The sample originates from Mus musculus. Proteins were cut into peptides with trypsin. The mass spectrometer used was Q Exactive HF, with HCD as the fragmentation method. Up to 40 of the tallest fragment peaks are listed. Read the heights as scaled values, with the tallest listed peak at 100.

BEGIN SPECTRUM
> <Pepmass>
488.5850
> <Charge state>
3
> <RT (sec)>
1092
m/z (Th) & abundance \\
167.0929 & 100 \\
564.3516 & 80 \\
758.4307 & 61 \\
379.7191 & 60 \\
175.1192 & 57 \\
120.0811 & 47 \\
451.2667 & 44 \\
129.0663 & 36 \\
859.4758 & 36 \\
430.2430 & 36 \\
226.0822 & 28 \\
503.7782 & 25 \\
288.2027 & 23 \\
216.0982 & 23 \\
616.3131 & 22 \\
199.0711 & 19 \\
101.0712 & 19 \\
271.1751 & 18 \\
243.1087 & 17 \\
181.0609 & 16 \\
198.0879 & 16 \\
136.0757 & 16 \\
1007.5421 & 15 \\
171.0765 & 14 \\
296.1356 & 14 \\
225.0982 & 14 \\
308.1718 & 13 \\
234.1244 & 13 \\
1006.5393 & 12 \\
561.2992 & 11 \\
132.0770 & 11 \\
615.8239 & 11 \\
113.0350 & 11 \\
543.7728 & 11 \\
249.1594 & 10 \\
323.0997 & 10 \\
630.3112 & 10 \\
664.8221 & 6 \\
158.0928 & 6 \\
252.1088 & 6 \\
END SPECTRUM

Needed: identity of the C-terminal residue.
It is arginine (R).

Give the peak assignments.
- y(1)+ +R, 175.1192
- y(2)+ +L, 288.2027
- y(3)+ +Y, 451.2667
- y(4)+ +L, 564.3516
- y(5)+ +H(cam), 758.4307
- y(5)++, 379.7191
- y(6)+ +T, 859.4758
- y(6)++, 430.2430
- y(7)+ +F, 1006.5393
- y(7)++, 503.7782
- b(2)+ +TN, 216.0982
- y(1)-NH3+, 158.0928
- y(2)-NH3+, 271.1751
- y(9)-H2O++, 615.8239
- y(9)-NH3++, 616.3131
- b(2)-H2O+, 198.0879
- b(2)-NH3+, 199.0711
- internal-NQ, 243.1087
- internal-TH(cam), 296.1356
- internal-H(cam)L, 308.1718
- imm. Q, 101.0712
- imm. F, 120.0811
- imm. Y, 136.0757
- y(7)+ isotope, 1007.5421

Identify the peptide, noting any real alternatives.
TNQNFTH(cam)LYLR
Estimated probability: 90%

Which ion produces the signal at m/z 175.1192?
For m/z 175.1192, the assignment is y(1)+: the last residue (R), charge 1+.

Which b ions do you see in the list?
b2.

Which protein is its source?
NACHT, LRR and PYD domains-containing protein 3 (Nlrp3, Q8R4B8), residues 907 to 917.